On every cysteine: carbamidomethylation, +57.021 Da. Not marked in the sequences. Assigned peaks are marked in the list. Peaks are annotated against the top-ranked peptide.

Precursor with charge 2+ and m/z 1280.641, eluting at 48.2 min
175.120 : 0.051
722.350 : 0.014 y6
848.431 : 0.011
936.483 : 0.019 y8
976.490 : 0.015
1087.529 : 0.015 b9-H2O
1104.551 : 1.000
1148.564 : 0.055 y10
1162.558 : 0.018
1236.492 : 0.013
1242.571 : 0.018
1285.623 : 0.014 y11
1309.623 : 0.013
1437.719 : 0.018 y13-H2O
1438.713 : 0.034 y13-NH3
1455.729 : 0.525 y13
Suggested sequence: NTFHQYSVKLGHPDTLNQGEFK
Reliability: 60%
Not ruled out: none of these (prob. 40%)

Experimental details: Sample origin: Homo sapiens. Conditions of this sample: material: saliva; clinical group: healthy; fraction: 1. For these spectra the fragmentation method was HCD.